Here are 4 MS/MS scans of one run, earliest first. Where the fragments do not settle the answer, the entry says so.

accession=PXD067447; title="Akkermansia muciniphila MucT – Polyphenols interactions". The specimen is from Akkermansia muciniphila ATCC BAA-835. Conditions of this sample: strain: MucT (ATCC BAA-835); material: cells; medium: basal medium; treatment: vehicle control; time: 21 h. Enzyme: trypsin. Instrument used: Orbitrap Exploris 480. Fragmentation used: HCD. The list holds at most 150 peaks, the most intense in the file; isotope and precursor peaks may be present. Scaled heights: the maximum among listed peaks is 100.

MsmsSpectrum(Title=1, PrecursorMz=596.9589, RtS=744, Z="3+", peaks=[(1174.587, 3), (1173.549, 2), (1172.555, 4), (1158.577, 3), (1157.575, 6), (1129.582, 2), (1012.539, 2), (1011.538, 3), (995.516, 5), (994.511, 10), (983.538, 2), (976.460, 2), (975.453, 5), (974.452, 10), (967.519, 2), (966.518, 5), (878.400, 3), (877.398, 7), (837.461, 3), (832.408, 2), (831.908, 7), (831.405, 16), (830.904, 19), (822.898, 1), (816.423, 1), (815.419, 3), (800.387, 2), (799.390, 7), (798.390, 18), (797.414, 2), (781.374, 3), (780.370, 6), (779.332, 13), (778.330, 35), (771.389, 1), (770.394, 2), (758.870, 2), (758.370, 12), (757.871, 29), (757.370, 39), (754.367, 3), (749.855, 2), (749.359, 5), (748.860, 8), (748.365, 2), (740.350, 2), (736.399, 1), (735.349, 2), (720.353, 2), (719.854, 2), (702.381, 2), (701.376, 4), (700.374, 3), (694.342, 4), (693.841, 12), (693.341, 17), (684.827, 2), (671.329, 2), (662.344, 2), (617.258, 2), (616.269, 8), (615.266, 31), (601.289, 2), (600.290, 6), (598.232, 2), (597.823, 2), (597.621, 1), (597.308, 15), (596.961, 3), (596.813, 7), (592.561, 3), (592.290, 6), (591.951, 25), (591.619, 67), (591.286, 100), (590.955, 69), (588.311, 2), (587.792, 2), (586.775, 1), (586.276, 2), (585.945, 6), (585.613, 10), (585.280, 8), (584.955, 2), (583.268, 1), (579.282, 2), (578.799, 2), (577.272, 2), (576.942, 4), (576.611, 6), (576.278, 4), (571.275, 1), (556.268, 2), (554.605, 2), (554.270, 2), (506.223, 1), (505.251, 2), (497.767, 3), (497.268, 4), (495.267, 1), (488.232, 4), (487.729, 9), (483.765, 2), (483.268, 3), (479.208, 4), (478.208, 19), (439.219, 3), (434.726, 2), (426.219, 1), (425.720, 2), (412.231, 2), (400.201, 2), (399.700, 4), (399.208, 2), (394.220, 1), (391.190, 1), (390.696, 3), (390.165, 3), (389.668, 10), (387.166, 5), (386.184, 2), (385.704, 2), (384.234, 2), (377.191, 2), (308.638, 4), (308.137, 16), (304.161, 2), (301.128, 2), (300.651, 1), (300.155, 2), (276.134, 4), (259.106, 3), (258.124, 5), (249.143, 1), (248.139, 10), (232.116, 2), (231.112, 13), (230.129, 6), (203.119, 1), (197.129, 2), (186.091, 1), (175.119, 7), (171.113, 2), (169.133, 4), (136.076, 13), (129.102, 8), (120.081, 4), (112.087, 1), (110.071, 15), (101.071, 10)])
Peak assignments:
* 591.286 = parent-NH3+++
* 590.955 = parent-H2O+++
* 591.619 = parent-NH3+++ isotope
* 757.370 = y12++
* 778.330 = y5
* 615.266 = y4
* 757.871 = y12++ isotope
* 591.951 = parent-NH3+++ 2nd isotope
* 478.208 = y3
* 830.904 = y13++
* 798.390 = b7-NH3
* 693.341 = y11++
* 831.405 = y13++ isotope
* 308.137 = y4++
* 110.071 = H immonium
* 136.076 = Y immonium
* 779.332 = y5 isotope
* 693.841 = y11++ isotope
* 758.370 = y12++ 2nd isotope
* 101.071 = a1
* 248.139 = a2
* 389.668 = y5++
* 994.511 = b9-NH3
* 974.452 = y7
* 487.729 = y7++
* 748.860 = y12-NH3++
* 616.269 = y4 isotope
* 799.390 = b7-NH3 isotope
* 175.119 = y1
* 831.908 = y13++ 2nd isotope
* 877.398 = y6
* 1157.575 = b10-NH3
* 600.290 = b5-NH3
* 592.290 = parent-NH3+++ 3rd isotope
* 995.516 = b9-NH3 isotope
* 749.359 = y12-NH3++ isotope
* 387.166 = b3-NH3
* 975.453 = y7 isotope
* 258.124 = b2-H2O
* 1172.555 = y9
* 399.700 = b7-NH3++
* 276.134 = b2
* 479.208 = y3 isotope
* 694.342 = y11++ 2nd isotope
* 497.268 = b9-H2O++
* 169.133 = int. PV-CO
* 120.081 = F immonium
* 488.232 = y7++ isotope
* 308.638 = y4++ isotope
* 1158.577 = b10-NH3 isotope
* 596.961 = parent+++
* 497.767 = b9-H2O++ isotope
* 878.400 = y6 isotope
* 259.106 = b2-NH3
* 1011.538 = b9
* 815.419 = b7
* 399.208 = b7-H2O++
* 304.161 = y2
* 758.870 = y12++ 3rd isotope
* 1173.549 = y9 isotope
* 301.128 = int. YH
* 749.855 = y12-NH3++ 2nd isotope
* 976.460 = y7 2nd isotope
* 748.365 = y12-H2O++
* 386.184 = b3-H2O
* 554.270 = y13+++
* 300.155 = b5-H2O++
* 578.799 = b10-H2O++
* 505.251 = y12+++
* 601.289 = b5-NH3 isotope
* 400.201 = int. VYH
* 832.408 = y13++ 3rd isotope
* 554.605 = y13+++ isotope
* 800.387 = b7-NH3 2nd isotope
* 983.538 = a9
* 1012.539 = b9 isotope
* 197.129 = int. PV
* 412.231 = int. GRPT
* 684.827 = y11-NH3++
* 112.087 = R-NH3 immonium
* 249.143 = a2 isotope
* 300.651 = b5-NH3++
* 816.423 = b7 isotope
Candidate: QFQGRPTPVYHC(pam)ER (prob. 90%)
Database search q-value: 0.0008; Taxon: Akkermansia muciniphila; Neutral mass: 1787.855 Da

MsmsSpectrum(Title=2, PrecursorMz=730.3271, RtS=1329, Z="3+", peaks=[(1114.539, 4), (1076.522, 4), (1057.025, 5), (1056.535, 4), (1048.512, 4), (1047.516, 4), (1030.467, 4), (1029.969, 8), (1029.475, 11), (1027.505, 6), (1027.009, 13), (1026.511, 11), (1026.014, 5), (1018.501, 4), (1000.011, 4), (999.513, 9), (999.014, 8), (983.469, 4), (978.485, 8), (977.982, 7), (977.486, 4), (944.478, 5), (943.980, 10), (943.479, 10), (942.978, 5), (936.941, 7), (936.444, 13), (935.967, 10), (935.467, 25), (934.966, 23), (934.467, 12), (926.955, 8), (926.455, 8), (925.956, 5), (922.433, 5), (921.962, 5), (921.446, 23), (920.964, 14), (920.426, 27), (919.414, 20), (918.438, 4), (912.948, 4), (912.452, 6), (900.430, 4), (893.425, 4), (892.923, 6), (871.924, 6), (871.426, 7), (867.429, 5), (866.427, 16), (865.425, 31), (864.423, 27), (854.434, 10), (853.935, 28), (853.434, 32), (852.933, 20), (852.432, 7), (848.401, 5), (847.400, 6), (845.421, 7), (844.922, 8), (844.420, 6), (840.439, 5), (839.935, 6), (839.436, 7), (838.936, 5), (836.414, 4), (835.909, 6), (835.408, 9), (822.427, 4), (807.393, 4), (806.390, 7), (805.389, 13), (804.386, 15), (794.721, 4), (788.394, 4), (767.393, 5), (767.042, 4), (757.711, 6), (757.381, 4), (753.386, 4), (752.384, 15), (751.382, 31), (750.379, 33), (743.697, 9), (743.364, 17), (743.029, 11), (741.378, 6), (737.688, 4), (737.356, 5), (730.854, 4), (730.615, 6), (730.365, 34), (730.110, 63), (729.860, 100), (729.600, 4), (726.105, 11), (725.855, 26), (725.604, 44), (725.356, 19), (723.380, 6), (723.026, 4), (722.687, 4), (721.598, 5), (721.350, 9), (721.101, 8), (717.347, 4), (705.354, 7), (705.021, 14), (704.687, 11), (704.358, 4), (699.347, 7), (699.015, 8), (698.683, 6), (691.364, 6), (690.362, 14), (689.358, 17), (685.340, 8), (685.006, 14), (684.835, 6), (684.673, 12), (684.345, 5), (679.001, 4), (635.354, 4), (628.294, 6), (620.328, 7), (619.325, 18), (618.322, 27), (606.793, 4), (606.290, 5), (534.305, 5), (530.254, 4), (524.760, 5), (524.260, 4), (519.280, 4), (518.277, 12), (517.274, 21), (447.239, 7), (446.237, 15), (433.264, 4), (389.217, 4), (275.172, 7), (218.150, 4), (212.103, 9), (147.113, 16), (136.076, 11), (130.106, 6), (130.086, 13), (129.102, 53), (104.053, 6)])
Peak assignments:
* 936.444 = y18++
* 1029.475 = y20++
* 835.408 = y16++
* 685.340 = y13++ isotope
* 1029.969 = y20++ isotope
* 936.941 = y18++ isotope
* 741.378 = y14++
* 628.294 = y12++
* 104.053 = M immonium
* 835.909 = y16++ isotope
* 892.923 = y17++
* 684.835 = y13++
* 1030.467 = y20++ 2nd isotope
* 893.425 = y17++ isotope
* 836.414 = y16++ 2nd isotope
Candidate: MGESDGMLISADRNPNTN(-nh3)GAR (prob. 10%) / MGESDGMLISADRNPN(-nh3)TNGAR (prob. 10%) / MGESDGMLISADRN(-nh3)PNTNGAR (prob. 10%) / none of these (prob. 70%)
The peaks do not settle the modification site.
Neutral mass: 2187.959 Da

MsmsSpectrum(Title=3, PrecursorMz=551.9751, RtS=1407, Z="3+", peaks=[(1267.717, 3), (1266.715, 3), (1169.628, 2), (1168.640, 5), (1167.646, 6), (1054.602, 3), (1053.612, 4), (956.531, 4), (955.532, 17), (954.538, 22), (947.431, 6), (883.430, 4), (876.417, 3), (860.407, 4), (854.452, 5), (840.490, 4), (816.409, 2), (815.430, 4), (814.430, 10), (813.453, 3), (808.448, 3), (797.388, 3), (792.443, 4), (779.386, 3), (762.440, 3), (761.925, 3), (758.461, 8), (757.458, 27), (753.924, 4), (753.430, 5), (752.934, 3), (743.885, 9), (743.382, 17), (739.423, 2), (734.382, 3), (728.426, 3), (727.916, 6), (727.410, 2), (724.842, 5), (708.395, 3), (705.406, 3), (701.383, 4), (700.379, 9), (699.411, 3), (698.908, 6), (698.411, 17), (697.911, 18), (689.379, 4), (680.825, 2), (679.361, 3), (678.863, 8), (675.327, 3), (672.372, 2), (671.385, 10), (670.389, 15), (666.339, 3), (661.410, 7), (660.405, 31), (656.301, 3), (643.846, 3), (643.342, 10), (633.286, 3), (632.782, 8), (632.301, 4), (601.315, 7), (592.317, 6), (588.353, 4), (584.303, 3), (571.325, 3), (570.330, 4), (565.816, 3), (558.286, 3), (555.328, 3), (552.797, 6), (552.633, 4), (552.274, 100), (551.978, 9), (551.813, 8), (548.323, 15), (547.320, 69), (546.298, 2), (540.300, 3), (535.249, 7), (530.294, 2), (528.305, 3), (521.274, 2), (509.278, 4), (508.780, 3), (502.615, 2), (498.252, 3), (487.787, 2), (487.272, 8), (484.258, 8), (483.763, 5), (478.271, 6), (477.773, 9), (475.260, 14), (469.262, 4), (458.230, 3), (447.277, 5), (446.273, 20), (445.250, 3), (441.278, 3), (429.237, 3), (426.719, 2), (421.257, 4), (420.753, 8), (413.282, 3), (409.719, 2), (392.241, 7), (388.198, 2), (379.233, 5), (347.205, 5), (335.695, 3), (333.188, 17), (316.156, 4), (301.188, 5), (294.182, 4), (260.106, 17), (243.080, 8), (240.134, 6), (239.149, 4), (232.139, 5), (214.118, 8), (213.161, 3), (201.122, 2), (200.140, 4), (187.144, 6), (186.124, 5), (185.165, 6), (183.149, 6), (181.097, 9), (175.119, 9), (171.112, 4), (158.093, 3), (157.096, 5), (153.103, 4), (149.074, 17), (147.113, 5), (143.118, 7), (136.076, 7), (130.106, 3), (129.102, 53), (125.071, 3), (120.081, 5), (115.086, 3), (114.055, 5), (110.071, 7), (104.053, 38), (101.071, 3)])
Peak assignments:
* 547.320 = y5
* 104.053 = M immonium
* 660.405 = y6
* 757.458 = y7
* 954.538 = y9
* 446.273 = y4
* 697.911 = y13++
* 333.188 = y3
* 698.411 = y13++ isotope
* 260.106 = b2
* 548.323 = y5 isotope
* 814.430 = b7
* 175.119 = y1
* 181.097 = int. T(-h2o)P
* 551.978 = parent+++
* 477.773 = y9++
* 700.379 = b6
* 758.461 = y7 isotope
* 487.272 = b4
* 214.118 = int. VN
* 243.080 = b2-NH3
* 420.753 = y8++
* 601.315 = b5
* 661.410 = y6 isotope
* 698.908 = y13++ 2nd isotope
* 1167.646 = y11
* 478.271 = y9++ isotope
* 1168.640 = y11 isotope
* 186.124 = int. VN-CO
* 753.430 = y14-NH3++
* 379.233 = y7++
* 232.139 = y2
* 447.277 = y4 isotope
* 1053.612 = y10
* 153.103 = int. T(-h2o)P-CO
* 840.490 = y8
* 469.262 = b4-H2O
* 294.182 = int. T(-h2o)PI
* 815.430 = b7 isotope
* 421.257 = y8++ isotope
* 701.383 = b6 isotope
* 699.411 = y13++ 3rd isotope
* 1266.715 = y12
* 101.071 = Q immonium
* 752.934 = y14-H2O++
* 158.093 = y1-NH3
* 1267.717 = y12 isotope
* 546.298 = parent-NH3+++
* 388.198 = b3
* 530.294 = y5-NH3
Candidate: MQKVNVNT(-h2o)PITITGR (prob. 90%)
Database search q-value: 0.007; Taxon: Akkermansia muciniphila; Neutral mass: 1652.903 Da

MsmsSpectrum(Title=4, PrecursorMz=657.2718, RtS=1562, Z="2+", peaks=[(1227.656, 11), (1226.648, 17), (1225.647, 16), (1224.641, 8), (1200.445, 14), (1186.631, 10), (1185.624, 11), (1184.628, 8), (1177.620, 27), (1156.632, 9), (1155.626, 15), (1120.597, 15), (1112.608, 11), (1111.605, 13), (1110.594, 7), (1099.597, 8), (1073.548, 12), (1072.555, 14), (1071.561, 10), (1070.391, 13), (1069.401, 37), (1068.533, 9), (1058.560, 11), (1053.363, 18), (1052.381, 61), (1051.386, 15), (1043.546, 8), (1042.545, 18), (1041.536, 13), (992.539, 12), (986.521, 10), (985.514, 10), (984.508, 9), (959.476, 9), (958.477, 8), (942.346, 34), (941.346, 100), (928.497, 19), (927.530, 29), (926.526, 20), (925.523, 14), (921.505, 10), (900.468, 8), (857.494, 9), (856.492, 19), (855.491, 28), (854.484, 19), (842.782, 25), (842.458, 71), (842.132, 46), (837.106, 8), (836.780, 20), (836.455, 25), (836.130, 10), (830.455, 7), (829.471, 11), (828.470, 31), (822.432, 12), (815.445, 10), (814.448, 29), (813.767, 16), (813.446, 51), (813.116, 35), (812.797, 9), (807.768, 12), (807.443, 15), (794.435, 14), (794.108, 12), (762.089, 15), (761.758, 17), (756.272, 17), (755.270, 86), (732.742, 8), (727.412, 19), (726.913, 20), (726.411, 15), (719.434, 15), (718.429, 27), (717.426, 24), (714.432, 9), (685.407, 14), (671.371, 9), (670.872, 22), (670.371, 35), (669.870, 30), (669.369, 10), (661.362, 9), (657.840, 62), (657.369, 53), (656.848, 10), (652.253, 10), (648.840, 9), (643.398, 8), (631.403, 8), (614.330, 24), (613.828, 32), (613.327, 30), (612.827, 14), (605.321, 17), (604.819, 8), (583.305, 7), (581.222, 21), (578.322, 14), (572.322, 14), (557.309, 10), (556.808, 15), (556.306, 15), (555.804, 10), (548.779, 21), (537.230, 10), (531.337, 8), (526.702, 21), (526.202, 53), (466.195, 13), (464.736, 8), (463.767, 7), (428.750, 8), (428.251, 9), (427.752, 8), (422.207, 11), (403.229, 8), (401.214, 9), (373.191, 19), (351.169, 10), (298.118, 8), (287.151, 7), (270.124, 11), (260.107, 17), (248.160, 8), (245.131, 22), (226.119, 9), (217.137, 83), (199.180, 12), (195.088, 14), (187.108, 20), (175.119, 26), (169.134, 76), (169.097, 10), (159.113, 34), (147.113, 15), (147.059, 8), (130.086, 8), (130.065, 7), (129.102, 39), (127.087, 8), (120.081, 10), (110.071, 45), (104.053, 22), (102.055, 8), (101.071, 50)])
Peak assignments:
* 941.346 = y7
* 755.270 = y6
* 217.137 = a2
* 1052.381 = y8-NH3
* 526.202 = y8-H2O++
* 101.071 = Q immonium
* 129.102 = y1-H2O
* 1069.401 = y8
* 942.346 = y7 isotope
* 104.053 = M immonium
* 245.131 = b2
* 581.222 = y5
* 526.702 = y8-H2O++ isotope
* 373.191 = b3
* 756.272 = y6 isotope
* 1051.386 = y8-H2O
* 147.113 = y1
* 1200.445 = y9
* 466.195 = y4
* 351.169 = y3
* 248.160 = y2
* 130.086 = y1-NH3
Candidate: LMQWC(pam)DDCTK (prob. 75%) / none of these (prob. 25%)
Neutral mass: 1312.529 Da